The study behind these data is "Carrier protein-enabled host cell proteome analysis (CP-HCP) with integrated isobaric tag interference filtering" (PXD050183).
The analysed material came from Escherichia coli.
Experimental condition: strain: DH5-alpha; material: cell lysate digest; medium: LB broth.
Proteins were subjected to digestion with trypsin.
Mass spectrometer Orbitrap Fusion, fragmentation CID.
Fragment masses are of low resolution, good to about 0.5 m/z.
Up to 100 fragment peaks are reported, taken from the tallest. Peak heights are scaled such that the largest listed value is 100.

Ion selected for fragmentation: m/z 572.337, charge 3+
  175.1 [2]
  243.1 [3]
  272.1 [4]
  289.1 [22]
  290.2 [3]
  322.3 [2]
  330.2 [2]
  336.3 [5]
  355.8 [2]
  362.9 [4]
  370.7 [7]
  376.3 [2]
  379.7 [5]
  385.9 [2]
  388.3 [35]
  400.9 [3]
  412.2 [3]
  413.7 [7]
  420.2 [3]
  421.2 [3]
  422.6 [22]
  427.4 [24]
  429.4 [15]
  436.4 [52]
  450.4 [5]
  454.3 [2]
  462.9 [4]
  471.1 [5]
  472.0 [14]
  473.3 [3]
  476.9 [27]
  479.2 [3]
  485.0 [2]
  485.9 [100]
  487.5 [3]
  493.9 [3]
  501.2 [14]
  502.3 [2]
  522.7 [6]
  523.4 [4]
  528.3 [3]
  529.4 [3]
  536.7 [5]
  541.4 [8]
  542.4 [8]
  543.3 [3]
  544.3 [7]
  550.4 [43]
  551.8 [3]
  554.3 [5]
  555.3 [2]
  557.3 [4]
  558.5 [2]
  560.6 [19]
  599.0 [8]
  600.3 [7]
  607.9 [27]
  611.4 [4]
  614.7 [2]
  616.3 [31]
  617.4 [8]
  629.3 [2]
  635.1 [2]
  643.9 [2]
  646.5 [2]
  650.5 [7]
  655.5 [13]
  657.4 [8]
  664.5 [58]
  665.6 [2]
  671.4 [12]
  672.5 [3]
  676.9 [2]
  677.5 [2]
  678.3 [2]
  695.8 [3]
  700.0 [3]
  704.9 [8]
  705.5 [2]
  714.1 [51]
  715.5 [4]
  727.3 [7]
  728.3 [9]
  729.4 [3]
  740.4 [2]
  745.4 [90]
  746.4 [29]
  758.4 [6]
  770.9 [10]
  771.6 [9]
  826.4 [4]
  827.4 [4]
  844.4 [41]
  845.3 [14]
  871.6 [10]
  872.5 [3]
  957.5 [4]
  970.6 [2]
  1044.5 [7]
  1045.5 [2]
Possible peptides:
1) AK(tmt)LESLVEDLVNR (high)
Formula: C72[13C]4H132N19[15N]O24; Bond coverage: 10 of 12; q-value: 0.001; Source protein: Chaperone protein DnaK (dnaK, P0A6Z0); Location: 303-315; Neutral mass: 1713.989 Da
Annotation: 485.9 [b7²⁺], 745.4 [y6], 664.5 [b10²⁺], 436.4 [b6²⁺], 714.1 [b11²⁺], 550.4 [b8²⁺], 844.4 [y7], 388.3 [y3], 616.3 [y5], 746.4 [y6 iso1], 476.9 [b7-H2O²⁺], 607.9 [b9²⁺], 427.4 [b6-H2O²⁺], 289.1 [y2], 422.6 [y7²⁺], 429.4 [b2], 501.2 [y4], 845.3 [y7 iso1], 655.5 [b10-H2O²⁺], 671.4 [b4], 770.9 [b12²⁺], 871.6 [b6], 728.3 [y6-NH3], 541.4 [b8-H2O²⁺], 617.4 [y5 iso1], 1044.5 [y9], 758.4 [b5], 957.5 [y8], 412.2 [b2-NH3], 672.5 [b4 iso1], 729.4 [y6-NH3 iso1], 479.2 [y8²⁺], 872.5 [b6 iso1], 1045.5 [y9 iso1], 175.1 [y1], 970.6 [b7], 643.9 [y11²⁺], 740.4 [b5-H2O], 502.3 [y4 iso1]